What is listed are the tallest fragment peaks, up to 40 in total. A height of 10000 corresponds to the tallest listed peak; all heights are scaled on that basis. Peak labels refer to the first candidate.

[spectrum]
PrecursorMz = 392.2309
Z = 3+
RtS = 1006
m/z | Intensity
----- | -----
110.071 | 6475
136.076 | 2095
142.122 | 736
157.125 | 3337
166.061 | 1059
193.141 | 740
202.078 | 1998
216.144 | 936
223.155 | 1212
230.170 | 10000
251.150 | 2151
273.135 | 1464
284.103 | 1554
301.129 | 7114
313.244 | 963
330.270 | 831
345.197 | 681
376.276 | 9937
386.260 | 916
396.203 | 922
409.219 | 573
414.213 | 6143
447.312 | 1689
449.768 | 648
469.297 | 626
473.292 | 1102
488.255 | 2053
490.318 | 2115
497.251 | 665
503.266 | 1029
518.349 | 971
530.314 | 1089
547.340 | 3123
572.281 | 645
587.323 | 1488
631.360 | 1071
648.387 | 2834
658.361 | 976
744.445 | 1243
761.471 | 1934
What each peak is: y1 +K(+229.16) = 376.276 | y2 +N = 490.318 | y3 +G = 547.340 | y4 +T = 648.387 | y5 +L = 761.471 | y6^2+ +H = 449.768 | b3 +LYH = 414.213 | y2-17 = 473.292 | y3-17 = 530.314 | y4-17 = 631.360 | y5-17 = 744.445 | b3-18 = 396.203 | internal HL-28 = 223.155 | internal HL = 251.150 | internal YH-28 = 273.135 | internal YH = 301.129 | internal HLTG = 409.219 | Imm-H = 110.071 | Imm-Y = 136.076 | whole tag = 230.170
Suggested sequence: LYHLTGNK(+229.16)
Probability correct: 99%
Modified residues: a TMT 6/10/11-plex tag on K8
Precursor error: -0.0 ppm
Bonds covered: 6 of 7
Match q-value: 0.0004
Protein match: DUF255 domain-containing protein (EU348_04125, A0A411DJ40)

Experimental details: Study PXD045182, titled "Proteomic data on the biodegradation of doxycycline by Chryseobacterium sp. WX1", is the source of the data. The biological source of the sample is Chryseobacterium sp. P567. The sample: strain: WX1; material: cells; time: 24 h; medium: doxycycline degradation medium. Digestion enzyme: trypsin. Which instrument and fragmentation? Orbitrap Exploris 480 and HCD.